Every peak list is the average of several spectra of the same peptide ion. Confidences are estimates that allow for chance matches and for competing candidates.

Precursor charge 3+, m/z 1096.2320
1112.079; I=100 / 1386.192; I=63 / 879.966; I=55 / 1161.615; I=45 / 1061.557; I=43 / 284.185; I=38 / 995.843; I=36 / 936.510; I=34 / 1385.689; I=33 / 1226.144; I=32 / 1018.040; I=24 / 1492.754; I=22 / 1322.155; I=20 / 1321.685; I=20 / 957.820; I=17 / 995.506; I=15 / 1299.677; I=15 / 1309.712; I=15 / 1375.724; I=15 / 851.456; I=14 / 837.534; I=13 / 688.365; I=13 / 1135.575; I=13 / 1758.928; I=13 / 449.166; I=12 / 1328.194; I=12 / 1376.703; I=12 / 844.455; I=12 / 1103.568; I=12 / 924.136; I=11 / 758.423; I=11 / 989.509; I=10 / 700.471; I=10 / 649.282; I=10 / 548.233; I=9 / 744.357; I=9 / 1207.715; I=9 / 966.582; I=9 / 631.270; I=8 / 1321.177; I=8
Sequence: VRLTNGF(triox)EVTSYIGGEGHNLQEHSVILIR - probable, 90%
Modified residues: trioxidation on F7
Explained intensity: 48%
Bond coverage: 13 of 28
Taxon: Escherichia coli
Ion assignments: 700.471 (y6); 758.423 (y13++); 837.534 (y7); 851.456 (y15++); 879.966 (y16++); 936.510 (y17++); 966.582 (y8); 1018.040 (y18++); 1061.557 (y19++); 1103.568 (y20-NH3++); 1112.079 (y20++); 1161.615 (y21++); 1207.715 (y10); 1226.144 (y22++); 1758.928 (y16)

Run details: Derived from Escherichia coli. MS2 fragmentation method: HCD.